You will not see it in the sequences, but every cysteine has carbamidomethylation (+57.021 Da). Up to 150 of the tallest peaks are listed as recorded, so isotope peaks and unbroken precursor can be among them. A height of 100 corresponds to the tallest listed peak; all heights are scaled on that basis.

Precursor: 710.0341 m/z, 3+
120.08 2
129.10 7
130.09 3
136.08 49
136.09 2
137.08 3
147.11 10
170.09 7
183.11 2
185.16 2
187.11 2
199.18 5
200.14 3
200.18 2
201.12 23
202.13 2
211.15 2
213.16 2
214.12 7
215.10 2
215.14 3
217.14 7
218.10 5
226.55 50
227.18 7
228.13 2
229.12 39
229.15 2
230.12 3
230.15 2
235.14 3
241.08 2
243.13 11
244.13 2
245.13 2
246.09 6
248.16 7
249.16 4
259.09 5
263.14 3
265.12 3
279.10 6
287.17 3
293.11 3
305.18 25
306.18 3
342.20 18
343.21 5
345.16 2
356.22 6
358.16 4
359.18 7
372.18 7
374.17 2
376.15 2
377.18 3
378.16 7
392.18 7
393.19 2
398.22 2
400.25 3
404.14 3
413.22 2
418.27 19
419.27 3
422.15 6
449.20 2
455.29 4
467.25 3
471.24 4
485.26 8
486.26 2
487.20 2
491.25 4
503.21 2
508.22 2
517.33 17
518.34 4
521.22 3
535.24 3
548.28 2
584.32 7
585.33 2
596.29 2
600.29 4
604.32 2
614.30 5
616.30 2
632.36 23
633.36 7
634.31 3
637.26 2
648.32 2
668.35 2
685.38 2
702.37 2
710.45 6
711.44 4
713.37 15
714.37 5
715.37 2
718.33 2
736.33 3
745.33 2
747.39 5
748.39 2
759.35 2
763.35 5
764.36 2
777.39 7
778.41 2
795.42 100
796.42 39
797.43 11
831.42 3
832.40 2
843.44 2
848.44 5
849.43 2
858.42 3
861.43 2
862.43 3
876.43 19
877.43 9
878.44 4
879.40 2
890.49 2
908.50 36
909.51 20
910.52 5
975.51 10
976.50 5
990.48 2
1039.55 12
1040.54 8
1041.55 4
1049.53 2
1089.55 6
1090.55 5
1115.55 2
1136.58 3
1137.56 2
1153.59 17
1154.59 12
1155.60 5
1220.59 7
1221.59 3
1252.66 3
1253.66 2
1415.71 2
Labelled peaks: 129.10 (y1-H2O); 130.09 (y1-NH3); 136.08 (immonium Y); 137.08 (immonium Y 13C); 147.11 (y1); 185.16 (int VL-CO); 187.11 (int DV-CO); 199.18 (int LL-CO); 200.18 (int LL-CO 13C); 201.12 (a2); 202.13 (a2 13C); 213.16 (int VL); 214.12 (int VN); 215.10 (int DV); 215.14 (int EL-CO); 217.14 (int MI-CO); 218.10 (int NM-CO); 227.18 (int LL); 229.12 (b2); 230.12 (b2 13C); 230.15 (y2-H2O); 235.14 (int YV-CO); 241.08 (int EE-H2O); 243.13 (int EL); 245.13 (int MI); 246.09 (int NM); 248.16 (y2); 259.09 (int EE); 263.14 (int YV); 265.12 (int EY-CO); 279.10 (int YD); 287.17 (y3-H2O); 293.11 (int EY); 305.18 (y3); 306.18 (y3 13C); 342.20 (b3); 343.21 (b3 13C); 345.16 (int VNM); 356.22 (int ELL); 359.18 (int NMI); 372.18 (int LEE); 374.17 (int EYV-H2O); 377.18 (int YVN); 378.16 (int YDV); 392.18 (int EYV); 393.19 (int EYV 13C); 398.22 (y7²⁺); 400.25 (y4-H2O); 404.14 (int EEY-H2O); 418.27 (y4); 419.27 (y4 13C); 422.15 (int EEY); 455.29 (b4); 485.26 (int ELLE); 486.26 (int ELLE 13C); 491.25 (int IYDV); 508.22 (int YVNM); 517.33 (y5); 518.34 (y5 13C); 521.22 (int EEYV); 535.24 (int LEEY); 584.32 (b5); 585.33 (b5 13C); 632.36 (y6); 633.36 (y6 13C); 685.38 (a6); 713.37 (b6); 714.37 (b6 13C); 778.41 (y7-NH3); 795.42 (y7); 796.42 (y7 13C); 797.43 (y7 13C2); 848.44 (a7); 858.42 (b7-H2O); 876.43 (b7); 877.43 (b7 13C); 878.44 (b7 13C2); 890.49 (y8-H2O); 908.50 (y8); 909.51 (y8 13C); 910.52 (y8 13C2); 975.51 (b8); 1039.55 (y9); 1040.54 (y9 13C); 1041.55 (y9 13C2); 1089.55 (b9); 1090.55 (b9 13C); 1136.58 (y10-NH3); 1153.59 (y10); 1154.59 (y10 13C); 1155.60 (y10 13C2); 1220.59 (b10); 1221.59 (b10 13C); 1252.66 (y11); 1415.71 (y12)
Call: VELLEEYVNMIYDVLGTK (0.99)
Precursor mass error: -0.2 ppm
Intensity explained: 81%
Bonds covered: 16 of 17
Protein match: S-layer protein (Ferpe_1923, H9UEM9)
Residues: 264-281
Precursor neutral mass: 2127.080 Da

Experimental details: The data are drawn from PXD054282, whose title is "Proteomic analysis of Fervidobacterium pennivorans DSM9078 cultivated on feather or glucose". Organism: Fervidobacterium pennivorans DSM 9078. Recorded for this sample: strain: DSM 9078; genome: CP003260. The sample was digested using trypsin. Mass spectrometer used: Orbitrap Exploris 480.